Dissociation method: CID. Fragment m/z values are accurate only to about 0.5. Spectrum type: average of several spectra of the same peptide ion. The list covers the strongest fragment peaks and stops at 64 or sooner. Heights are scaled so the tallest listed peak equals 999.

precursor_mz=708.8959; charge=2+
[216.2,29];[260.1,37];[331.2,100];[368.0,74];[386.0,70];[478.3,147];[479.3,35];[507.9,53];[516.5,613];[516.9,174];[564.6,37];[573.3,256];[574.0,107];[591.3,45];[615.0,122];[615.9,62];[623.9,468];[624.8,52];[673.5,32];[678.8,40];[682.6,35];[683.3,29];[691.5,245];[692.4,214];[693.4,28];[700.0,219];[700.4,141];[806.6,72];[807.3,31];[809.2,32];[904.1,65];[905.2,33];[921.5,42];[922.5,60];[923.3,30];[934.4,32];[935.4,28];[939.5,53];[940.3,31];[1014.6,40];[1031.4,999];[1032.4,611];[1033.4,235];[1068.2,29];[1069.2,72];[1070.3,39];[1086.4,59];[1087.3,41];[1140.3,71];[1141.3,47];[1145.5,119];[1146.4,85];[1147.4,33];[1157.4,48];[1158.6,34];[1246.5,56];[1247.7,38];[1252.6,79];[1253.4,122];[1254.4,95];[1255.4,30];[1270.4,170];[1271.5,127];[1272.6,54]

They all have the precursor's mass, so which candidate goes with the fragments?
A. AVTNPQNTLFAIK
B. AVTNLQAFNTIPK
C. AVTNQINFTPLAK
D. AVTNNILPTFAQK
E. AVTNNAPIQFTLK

AVTNPQNTLFAIK, choice A. Matched b and y fragment ions: 19 for A, 9 for B, 11 for C, 10 for D and 12 for E.

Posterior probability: 0.99
Fragment ions: y9 (1031.4), y9^2+ (516.5), y9 13C (1032.4), y11^2+ (623.9), y5-H2O or y10^2+ (573.3), precursor-H2O^2+ (700.0), b12 (1270.4), y4 (478.3), b12 13C (1271.5), y11-H2O^2+ (615.0), y10 (1145.5), y3 (331.2), y10 13C (1146.4), b12-H2O (1252.6), y7 (806.6), b4 (386.0), b9-NH3 (922.5), b10 (1086.4), y11 (1246.5), b9 (939.5), b11 (1157.4), y5 (591.3), b9-H2O (921.5), b10 13C (1087.3), y9-NH3 (1014.6), y11 13C (1247.7), y2 (260.1), y4 13C (479.3), b11 13C (1158.6), y12^2+ (673.5), b8-NH3 (809.2), y8 (934.4)